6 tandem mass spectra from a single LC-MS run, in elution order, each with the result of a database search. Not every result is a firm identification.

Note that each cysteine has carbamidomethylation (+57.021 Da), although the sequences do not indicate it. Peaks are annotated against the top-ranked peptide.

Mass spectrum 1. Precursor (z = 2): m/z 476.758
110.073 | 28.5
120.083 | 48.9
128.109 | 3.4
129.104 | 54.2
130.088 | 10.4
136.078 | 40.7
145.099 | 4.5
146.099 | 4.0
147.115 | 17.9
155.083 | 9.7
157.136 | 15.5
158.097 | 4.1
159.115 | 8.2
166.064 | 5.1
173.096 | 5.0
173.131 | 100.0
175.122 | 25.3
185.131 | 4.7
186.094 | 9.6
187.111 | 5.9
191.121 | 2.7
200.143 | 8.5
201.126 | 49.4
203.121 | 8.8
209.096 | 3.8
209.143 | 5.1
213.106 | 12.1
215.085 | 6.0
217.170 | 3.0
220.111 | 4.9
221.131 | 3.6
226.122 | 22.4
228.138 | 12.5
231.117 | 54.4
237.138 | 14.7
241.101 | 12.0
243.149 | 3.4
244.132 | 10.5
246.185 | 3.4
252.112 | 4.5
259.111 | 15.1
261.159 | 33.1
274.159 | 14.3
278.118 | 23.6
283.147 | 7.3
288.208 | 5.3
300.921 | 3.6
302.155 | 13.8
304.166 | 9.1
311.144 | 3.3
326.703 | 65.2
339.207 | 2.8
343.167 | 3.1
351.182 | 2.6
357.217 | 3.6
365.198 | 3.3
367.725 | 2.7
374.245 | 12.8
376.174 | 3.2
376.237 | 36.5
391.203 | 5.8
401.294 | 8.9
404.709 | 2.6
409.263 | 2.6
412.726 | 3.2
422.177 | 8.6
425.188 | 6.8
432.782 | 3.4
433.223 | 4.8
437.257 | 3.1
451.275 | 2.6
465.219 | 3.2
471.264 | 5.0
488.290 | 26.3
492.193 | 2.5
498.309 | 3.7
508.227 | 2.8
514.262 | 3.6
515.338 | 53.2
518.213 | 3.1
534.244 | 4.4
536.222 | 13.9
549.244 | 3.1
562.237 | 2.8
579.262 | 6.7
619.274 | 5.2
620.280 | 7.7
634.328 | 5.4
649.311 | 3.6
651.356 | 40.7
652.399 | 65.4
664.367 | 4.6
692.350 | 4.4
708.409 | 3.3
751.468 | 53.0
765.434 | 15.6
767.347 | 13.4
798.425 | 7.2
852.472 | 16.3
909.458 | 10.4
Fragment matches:
y1	147.12
y2	261.16
y3	374.25
y4	488.29
y5	651.36
y6	798.43
b2	155.08
b3	302.16
b4	465.22
b5	579.26
b6	692.35
y1-H2O	129.10
y1-NH3	130.09
y2-H2O	243.15
y2-NH3	244.13
y3-NH3	357.22
y4-NH3	471.26
y5-NH3	634.33
y6-NH3++	391.20
b5-NH3	562.24
a3	274.16
internal-FYN	425.19
internal-T(-18.01)FYN	508.23
immonium F	120.08
immonium Y	136.08
Match: AT(-18.01)FYNINK
Certainty: 85%
Modified residues: dehydration on T2 | Chemical formula: C45H65N11O12 | Explained intensity: 29%

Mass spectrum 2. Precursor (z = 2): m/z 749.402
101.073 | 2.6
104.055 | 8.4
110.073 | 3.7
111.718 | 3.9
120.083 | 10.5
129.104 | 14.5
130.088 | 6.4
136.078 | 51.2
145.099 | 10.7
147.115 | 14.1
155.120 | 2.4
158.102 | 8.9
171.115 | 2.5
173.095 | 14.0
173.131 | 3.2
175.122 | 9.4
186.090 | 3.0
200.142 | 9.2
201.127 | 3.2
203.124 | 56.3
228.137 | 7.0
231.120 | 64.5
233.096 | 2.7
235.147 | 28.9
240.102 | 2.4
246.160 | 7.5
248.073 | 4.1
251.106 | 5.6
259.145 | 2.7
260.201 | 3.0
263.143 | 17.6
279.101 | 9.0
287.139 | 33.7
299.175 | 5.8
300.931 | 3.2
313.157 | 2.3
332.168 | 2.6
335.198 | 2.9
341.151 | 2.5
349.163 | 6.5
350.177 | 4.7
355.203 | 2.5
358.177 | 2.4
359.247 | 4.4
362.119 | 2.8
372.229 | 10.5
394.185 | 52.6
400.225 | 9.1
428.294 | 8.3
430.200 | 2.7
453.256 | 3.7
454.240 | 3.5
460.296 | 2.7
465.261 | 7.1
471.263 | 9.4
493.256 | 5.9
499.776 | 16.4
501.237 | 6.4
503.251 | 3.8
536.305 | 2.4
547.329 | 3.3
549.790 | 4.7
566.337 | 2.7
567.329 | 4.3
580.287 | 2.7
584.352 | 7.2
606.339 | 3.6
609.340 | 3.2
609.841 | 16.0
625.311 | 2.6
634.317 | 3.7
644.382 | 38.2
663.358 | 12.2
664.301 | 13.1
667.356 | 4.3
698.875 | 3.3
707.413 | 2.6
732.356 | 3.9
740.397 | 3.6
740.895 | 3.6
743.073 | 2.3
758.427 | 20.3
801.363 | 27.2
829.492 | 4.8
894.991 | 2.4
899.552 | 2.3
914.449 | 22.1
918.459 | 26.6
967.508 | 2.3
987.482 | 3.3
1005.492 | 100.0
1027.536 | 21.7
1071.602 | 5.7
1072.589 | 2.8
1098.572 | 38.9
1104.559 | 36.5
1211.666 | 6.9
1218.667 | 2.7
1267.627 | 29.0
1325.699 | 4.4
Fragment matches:
y1	147.12
y4	430.20
y5	501.24
y6	664.30
y7	801.36
y8	914.45
y9	1027.54
y10	1098.57
y10++	549.79
y11	1211.67
y11++	606.34
y12	1325.70
y12++	663.36
y13++	698.88
b2	173.10
b3	287.14
b4	400.23
b5	471.26
b6	584.35
y1-H2O	129.10
y1-NH3	130.09
b5-H2O	453.26
b5-NH3	454.24
b6-H2O	566.34
a2	145.10
a3	259.15
a4	372.23
precursor-H2O++	740.40
internal-ANI	299.18
immonium H	110.07
immonium Y	136.08
precursor-H2O++ isotope	740.90
Match: TANIALIHYAD(-18.01)GEK
Certainty: 60%
Could also be: TANIALIHYADGE(-18.01)K (confidence 30%)
Localization is not certain.

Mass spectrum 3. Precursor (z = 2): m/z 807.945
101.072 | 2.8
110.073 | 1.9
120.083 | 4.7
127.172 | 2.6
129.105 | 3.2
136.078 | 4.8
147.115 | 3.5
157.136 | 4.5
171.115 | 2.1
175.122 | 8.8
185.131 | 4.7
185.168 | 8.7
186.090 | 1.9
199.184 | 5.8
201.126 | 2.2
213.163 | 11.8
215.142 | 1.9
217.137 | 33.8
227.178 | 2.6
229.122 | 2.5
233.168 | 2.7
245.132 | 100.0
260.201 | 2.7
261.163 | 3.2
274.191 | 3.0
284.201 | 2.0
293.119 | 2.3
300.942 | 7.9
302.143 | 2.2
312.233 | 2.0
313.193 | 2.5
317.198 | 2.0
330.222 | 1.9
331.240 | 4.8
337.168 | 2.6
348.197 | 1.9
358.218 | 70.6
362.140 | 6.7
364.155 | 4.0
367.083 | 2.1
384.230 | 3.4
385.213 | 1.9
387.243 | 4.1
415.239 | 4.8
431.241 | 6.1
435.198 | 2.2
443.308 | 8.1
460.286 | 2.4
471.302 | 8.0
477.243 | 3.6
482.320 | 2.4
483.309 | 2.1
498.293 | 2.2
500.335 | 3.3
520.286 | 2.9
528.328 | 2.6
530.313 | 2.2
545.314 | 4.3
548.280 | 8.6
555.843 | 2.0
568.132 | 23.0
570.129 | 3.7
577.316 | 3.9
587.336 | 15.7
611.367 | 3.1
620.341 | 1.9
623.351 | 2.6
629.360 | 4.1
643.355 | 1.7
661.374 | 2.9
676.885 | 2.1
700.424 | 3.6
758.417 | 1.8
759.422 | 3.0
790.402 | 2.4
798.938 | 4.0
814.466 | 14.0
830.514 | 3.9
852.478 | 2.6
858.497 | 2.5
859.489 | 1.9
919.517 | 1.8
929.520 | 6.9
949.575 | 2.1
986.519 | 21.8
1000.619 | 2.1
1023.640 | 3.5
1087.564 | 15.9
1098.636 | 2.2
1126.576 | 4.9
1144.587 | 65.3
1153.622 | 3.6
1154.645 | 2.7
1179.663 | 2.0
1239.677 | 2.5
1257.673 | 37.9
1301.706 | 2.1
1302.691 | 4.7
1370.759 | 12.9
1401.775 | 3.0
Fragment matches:
y1	175.12
y3	317.20
y4	431.24
y5	530.31
y6	587.34
y7	700.42
y8	814.47
y10	986.52
y11	1087.56
y12	1144.59
y13	1257.67
y14	1370.76
y15++	759.42
b2	245.13
b3	358.22
b4	471.30
b5	528.33
y12-H2O	1126.58
y13-H2O++	620.34
b6-H2O	611.37
a2	217.14
a3	330.22
a4	443.31
a5	500.34
precursor-H2O++	798.94
internal-IG	171.12
internal-NA	186.09
internal-II-CO	199.18
internal-II	227.18
internal-FI-CO	233.17
internal-FI	261.16
internal-IIG	284.20
internal-NIGV	384.23
immonium F	120.08
Match: PFIIGTGDNIGVNAAR
Certainty: 99%
Modified residues: none | Chemical formula: C71H115N21O22 | Explained intensity: 67%

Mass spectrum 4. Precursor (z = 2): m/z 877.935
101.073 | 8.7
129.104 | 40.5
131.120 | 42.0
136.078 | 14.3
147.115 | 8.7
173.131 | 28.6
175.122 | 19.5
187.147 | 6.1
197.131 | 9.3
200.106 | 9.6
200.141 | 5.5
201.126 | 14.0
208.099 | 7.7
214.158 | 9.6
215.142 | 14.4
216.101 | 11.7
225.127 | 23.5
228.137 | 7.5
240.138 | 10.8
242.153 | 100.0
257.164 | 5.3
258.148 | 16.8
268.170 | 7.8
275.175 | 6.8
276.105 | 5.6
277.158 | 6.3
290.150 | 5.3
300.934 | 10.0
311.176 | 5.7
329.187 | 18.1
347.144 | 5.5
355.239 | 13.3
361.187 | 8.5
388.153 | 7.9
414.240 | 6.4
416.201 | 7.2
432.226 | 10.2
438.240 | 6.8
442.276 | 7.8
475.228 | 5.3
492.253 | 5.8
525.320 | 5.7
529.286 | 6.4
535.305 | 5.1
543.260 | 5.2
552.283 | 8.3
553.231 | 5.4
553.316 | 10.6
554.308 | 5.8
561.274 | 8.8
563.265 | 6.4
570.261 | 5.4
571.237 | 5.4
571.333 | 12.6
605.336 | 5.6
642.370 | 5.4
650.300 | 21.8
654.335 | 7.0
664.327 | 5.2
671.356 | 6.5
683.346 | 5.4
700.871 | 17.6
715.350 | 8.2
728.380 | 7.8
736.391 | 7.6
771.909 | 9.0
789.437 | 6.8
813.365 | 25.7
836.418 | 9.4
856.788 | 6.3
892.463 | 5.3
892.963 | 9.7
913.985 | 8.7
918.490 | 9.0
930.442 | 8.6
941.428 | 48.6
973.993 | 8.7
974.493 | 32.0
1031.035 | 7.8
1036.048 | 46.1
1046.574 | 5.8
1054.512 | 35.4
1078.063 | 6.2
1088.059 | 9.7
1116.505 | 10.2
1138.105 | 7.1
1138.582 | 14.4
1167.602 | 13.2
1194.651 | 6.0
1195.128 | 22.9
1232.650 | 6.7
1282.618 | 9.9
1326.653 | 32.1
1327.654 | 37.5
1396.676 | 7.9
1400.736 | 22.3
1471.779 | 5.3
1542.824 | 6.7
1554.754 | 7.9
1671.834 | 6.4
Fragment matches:
y1	175.12
y2	290.15
y3	361.19
y4	432.23
y5	563.27
y6	650.30
y7	813.37
y8	941.43
y9	1054.51
y10	1167.60
y11	1282.62
y12	1396.68
y14	1554.75
b2	201.13
b3	258.15
b3-H2O	240.14
b6-H2O	570.26
b6-NH3	571.24
b7-H2O	683.35
a2	173.13
internal-LIQ	355.24
internal-GTND	388.15
internal-IQYS	492.25
immonium Q	101.07
immonium Y	136.08
Match: SIGTNDLIQYSMAADR
Certainty: 99%
Modified residues: none | Chemical formula: C73H119N21O27S | Explained intensity: 28%

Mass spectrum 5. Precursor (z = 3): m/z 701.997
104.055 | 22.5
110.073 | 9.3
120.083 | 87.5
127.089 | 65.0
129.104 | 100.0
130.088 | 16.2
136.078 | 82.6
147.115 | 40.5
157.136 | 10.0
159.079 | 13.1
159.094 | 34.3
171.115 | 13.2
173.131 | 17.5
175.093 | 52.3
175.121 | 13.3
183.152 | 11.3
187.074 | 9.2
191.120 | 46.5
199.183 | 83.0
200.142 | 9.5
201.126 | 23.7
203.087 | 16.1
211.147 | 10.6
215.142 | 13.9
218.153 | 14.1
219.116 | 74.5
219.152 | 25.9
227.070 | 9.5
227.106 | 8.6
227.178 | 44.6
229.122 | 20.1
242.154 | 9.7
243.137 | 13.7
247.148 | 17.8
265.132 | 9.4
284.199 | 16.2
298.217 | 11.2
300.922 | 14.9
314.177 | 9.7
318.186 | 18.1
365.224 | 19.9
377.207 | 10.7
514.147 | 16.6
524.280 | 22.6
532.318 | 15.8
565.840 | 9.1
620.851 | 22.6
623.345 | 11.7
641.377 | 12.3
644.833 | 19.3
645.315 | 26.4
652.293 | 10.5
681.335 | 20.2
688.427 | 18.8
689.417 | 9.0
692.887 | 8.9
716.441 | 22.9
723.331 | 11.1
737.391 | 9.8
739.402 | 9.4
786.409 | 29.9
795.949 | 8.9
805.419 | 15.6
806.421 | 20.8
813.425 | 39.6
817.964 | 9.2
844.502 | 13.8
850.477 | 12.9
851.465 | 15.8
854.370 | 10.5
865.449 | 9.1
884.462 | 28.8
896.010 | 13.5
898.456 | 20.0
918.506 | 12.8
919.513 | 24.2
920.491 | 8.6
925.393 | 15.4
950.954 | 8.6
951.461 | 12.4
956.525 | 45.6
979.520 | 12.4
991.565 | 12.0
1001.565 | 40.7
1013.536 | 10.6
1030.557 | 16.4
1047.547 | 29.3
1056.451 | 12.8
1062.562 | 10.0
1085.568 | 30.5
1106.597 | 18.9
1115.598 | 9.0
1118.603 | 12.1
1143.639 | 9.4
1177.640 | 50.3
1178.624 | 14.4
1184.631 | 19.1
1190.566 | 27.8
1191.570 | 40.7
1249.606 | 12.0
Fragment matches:
y1	147.12
y2	218.15
y3	365.22
y5	641.38
y7	813.43
y8	884.46
y11	1249.61
y16++	950.95
b2	203.09
b7	854.37
b9	1056.45
y1-H2O	129.10
y1-NH3	130.09
y2-H2O	200.14
y2-NH3	201.13
a2	175.09
immonium M	104.06
immonium H	110.07
immonium F	120.08
immonium Y	136.08
immonium W	159.09
y16++ isotope	951.46
Match: AMWDNHVAMYAGDYLFAK at M+1
Certainty: 98%
Modified residues: none | Chemical formula: C97H135N23O26S2 | Explained intensity: 30%

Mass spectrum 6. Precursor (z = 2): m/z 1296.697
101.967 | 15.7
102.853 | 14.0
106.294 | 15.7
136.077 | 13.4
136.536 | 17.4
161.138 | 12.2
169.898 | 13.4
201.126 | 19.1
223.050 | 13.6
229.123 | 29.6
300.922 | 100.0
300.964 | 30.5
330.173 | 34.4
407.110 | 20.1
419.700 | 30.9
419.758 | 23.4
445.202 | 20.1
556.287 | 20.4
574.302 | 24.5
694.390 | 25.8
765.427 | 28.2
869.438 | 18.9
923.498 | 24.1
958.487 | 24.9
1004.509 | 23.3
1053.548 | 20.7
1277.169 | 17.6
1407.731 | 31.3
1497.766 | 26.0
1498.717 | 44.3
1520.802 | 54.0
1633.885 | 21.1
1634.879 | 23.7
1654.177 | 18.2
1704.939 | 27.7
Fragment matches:
y6	694.39
y7	765.43
y9	923.50
y13	1407.73
y14	1520.80
y15	1633.89
y16	1704.94
b2	229.12
b9	958.49
b8-H2O	869.44
b10-H2O	1053.55
a2	201.13
internal-EVT	330.17
internal-EVTD	445.20
y15 isotope	1634.88
Match: VEVTDETIAIINEQLSAAGFETLK at M+1
Certainty: 90%
Modified residues: none | Chemical formula: C114H187N27O41 | Explained intensity: 45%

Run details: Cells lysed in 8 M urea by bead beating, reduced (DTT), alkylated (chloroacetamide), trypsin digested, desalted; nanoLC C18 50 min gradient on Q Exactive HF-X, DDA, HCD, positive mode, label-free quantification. Enzymatic digestion was performed using trypsin. MS/MS on Q Exactive HF-X, fragmentation by HCD.